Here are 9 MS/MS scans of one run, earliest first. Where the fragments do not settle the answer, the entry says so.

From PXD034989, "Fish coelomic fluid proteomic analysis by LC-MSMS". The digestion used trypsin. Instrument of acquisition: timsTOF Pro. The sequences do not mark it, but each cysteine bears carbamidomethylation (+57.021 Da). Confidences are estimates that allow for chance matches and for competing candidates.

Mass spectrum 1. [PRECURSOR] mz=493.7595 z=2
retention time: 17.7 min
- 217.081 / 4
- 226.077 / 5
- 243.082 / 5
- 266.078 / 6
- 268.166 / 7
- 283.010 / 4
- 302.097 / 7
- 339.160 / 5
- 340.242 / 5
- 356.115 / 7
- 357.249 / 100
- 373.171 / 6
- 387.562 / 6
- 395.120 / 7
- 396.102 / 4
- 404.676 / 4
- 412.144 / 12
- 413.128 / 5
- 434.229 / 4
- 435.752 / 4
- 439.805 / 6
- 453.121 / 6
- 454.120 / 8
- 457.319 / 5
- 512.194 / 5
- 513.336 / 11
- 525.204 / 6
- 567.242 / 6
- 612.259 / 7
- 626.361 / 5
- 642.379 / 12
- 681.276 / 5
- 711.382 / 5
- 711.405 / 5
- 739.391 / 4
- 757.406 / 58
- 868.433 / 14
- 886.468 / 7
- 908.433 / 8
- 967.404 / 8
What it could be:
#1 TQDEGVPLK [0.99]
Identified fragments: [(357.249, "y3"), (513.336, "y5"), (642.379, "y6"), (757.406, "y7"), (739.391, "y7-H2O"), (868.433, "y8-NH3"), (434.229, "y8-H2O++"), (612.259, "b6-H2O"), (302.097, "internal DEG")]

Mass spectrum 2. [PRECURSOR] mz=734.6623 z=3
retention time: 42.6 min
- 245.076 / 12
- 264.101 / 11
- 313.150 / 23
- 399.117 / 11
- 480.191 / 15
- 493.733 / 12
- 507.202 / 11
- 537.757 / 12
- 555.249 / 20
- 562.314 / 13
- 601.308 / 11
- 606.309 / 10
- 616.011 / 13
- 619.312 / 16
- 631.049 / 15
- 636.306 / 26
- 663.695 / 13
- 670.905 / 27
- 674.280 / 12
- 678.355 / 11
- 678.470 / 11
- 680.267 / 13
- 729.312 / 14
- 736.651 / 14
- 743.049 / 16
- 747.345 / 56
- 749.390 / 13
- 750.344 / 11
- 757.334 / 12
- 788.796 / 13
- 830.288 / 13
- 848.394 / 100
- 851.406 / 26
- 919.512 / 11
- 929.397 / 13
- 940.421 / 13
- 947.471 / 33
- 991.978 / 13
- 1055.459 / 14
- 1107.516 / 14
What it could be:
#1 VHSPSGALEGCCVTELDQDK [0.90]
Identified fragments: [(747.345, "y6"), (848.394, "y7"), (947.471, "y8"), (636.306, "b7"), (749.390, "b8"), (313.150, "internal PSGA")]

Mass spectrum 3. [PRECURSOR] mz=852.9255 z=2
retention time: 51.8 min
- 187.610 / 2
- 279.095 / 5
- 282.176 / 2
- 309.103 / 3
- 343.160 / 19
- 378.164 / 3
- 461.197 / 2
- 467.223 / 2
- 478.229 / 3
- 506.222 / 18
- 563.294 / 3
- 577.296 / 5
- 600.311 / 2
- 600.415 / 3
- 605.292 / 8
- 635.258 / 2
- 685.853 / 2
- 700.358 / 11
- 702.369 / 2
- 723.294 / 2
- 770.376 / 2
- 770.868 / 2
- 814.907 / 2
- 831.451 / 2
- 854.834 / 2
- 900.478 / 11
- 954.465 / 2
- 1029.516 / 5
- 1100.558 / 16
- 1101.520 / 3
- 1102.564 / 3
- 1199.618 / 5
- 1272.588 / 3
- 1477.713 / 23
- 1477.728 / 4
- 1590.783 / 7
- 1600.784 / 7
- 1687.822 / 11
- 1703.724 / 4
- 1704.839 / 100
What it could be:
#1 NIDYVAESIHETVSK [0.99]
Identified fragments: [(563.294, "y5"), (700.358, "y6"), (900.478, "y8"), (1029.516, "y9"), (1100.558, "y10"), (1199.618, "y11"), (600.311, "y11++"), (1477.713, "y13"), (1590.783, "y14"), (343.160, "b3"), (506.222, "b4"), (605.292, "b5"), (770.868, "b14-H2O++"), (478.229, "a4"), (577.296, "a5"), (1704.839, "parent"), (279.095, "internal DY"), (378.164, "internal DYV"), (467.223, "internal ESIH")]

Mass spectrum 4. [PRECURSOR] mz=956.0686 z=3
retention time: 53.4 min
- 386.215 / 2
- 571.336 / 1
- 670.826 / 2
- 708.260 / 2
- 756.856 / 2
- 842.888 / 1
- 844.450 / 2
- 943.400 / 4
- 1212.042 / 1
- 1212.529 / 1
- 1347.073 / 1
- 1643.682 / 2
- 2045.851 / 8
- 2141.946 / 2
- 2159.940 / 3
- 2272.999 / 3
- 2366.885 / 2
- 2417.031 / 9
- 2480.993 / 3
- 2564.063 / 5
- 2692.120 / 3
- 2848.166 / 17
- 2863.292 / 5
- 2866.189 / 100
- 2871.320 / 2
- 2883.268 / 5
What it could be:
#1 SSQM[+15.9949]GSNLCSDGNGDCSHLCLALPGGR [0.90]
Identified fragments: [(386.215, "y4"), (670.826, "y12++"), (756.856, "y14++"), (943.400, "y18++"), (2045.851, "y19"), (2272.999, "y21"), (2417.031, "y23"), (2564.063, "y24"), (708.260, "b7"), (2480.993, "b23"), (2692.120, "b26"), (2141.946, "y20-NH3"), (2866.189, "parent")]

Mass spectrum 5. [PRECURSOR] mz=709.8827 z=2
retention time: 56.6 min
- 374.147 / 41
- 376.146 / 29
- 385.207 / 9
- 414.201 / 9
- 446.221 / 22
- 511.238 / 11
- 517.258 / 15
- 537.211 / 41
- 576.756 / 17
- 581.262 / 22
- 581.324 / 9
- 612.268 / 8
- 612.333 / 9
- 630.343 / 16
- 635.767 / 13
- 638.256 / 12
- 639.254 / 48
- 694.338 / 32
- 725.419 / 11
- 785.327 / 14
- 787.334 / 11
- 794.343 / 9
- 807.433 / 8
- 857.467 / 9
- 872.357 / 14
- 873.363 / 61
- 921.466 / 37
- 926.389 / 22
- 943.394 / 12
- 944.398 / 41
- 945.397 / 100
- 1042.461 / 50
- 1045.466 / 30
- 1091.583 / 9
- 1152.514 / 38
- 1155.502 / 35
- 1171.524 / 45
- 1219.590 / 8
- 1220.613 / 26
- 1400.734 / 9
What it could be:
#1 VVEGLNIIASM[+15.9949]EK [0.99]
Identified fragments: [(581.262, "y5"), (694.338, "y6"), (807.433, "y7"), (921.466, "y8"), (1091.583, "y10"), (1220.613, "y11"), (385.207, "b4"), (612.333, "b6"), (725.419, "b7"), (446.221, "y4-CH4SO"), (517.258, "y5-CH4SO"), (630.343, "y6-CH4SO"), (857.467, "y8-CH4SO")]

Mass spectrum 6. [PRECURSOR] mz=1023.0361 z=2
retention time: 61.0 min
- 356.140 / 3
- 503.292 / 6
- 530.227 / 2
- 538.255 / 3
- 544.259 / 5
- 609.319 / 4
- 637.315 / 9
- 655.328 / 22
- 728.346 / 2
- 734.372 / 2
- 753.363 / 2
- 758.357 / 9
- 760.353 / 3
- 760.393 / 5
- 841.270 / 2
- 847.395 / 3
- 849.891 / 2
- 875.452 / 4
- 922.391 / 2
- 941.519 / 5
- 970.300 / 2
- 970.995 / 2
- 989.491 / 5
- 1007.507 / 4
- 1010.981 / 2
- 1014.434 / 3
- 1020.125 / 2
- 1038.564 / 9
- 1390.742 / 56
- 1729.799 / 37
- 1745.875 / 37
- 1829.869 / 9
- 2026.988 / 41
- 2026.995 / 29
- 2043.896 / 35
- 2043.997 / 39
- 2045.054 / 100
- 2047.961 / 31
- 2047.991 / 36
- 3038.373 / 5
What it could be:
#1 VSLPEEPPSAPPQNVIASGR [0.90]
Identified fragments: [(503.292, "y5"), (941.519, "y9"), (1038.564, "y10"), (1390.742, "y14"), (760.393, "y15++"), (1745.875, "y17"), (655.328, "b6"), (1007.507, "b10"), (637.315, "b6-H2O"), (734.372, "b7-H2O"), (989.491, "b10-H2O"), (2045.054, "parent")]

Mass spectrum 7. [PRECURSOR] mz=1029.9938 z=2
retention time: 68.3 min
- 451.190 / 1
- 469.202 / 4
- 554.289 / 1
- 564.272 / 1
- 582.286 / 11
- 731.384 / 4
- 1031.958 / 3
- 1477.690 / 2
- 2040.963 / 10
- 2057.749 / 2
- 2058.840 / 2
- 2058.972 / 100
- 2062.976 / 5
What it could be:
#1 ETTHIPYELEDPVSCLR [0.60]
#2 another sequence or form [0.40]
Identified fragments: [(731.384, "y6"), (1477.690, "y12"), (469.202, "b4"), (582.286, "b5"), (451.190, "b4-H2O"), (564.272, "b5-H2O"), (2058.972, "parent")]

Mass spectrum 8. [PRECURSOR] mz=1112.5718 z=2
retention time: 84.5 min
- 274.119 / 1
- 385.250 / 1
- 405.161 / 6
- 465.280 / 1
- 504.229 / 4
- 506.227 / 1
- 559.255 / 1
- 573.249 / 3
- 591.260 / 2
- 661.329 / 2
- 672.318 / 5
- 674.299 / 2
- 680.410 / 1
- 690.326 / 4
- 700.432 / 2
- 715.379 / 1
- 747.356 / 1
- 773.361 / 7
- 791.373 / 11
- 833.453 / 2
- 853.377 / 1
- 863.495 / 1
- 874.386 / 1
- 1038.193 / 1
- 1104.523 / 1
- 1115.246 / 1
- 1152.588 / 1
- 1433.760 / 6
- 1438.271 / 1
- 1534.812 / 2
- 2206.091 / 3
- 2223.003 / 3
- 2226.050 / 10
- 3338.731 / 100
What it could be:
#1 CIMVSVTPALSSDYTLTPLR [0.99]
Identified fragments: [(385.250, "y3"), (700.432, "y6"), (863.495, "y7"), (1152.588, "y10"), (1433.760, "y13"), (1534.812, "y14"), (274.119, "b2"), (405.161, "b3"), (504.229, "b4"), (591.260, "b5"), (690.326, "b6"), (791.373, "b7"), (573.249, "b5-H2O"), (672.318, "b6-H2O"), (773.361, "b7-H2O")]

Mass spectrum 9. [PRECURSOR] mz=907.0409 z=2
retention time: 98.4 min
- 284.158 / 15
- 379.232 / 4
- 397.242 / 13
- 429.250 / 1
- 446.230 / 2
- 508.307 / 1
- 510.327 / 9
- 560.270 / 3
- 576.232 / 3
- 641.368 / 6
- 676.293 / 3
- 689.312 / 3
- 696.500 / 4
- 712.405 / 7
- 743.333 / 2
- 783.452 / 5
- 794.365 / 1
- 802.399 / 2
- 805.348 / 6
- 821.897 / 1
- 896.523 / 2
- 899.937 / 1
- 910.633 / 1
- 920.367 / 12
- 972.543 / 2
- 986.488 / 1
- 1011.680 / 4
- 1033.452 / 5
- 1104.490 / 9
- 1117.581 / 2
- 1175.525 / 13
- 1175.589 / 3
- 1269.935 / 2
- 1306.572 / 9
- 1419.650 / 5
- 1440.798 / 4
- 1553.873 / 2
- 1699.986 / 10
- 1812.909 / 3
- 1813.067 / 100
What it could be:
#1 LPGYEEITTLPLLLLK [0.90]
Identified fragments: [(696.500, "y6"), (910.633, "y8"), (1011.680, "y9"), (1699.986, "y15"), (560.270, "b5"), (689.312, "b6"), (802.399, "b7"), (1117.581, "b10"), (1440.798, "b13"), (1553.873, "b14"), (986.488, "b9-H2O"), (1813.067, "parent")]